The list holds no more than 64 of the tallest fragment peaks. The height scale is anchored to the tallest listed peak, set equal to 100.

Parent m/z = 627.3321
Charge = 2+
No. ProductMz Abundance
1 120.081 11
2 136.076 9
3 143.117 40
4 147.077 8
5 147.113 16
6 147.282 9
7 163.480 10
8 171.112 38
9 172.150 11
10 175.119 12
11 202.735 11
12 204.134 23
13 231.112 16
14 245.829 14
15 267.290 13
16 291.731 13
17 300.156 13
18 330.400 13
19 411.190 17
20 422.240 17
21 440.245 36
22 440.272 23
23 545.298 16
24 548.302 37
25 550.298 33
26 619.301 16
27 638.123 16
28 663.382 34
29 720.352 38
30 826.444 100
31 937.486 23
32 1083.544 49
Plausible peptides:
1. VAEQYIQAFGK: very high, 99%
Chemical formula: C58H88N14O17; Mass error: +3.6 ppm; Bonds covered: 8 of 10; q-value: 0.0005; Neutral mass: 1252.650 Da
Peak assignments: 826.444 y_7; 1083.544 y_9; 143.117 a_2; 171.112 b_2; 663.382 y_6; 550.298 y_5; 937.486 y_8-NH3; 204.134 y_2; 411.190 b_4-NH3; 422.240 y_4; 147.113 y_1; 300.156 b_3; 120.081 immonium F; 136.076 immonium Y

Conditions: Source species: Arabidopsis thaliana. The sample: strain: Col-0; extract: anti-YFP co-immunoprecipitate. The protease used was trypsin. The peptides were measured on Q Exactive. The peak lists were processed by MaxQuant, which moves fragments of known charge to their 1+ m/z.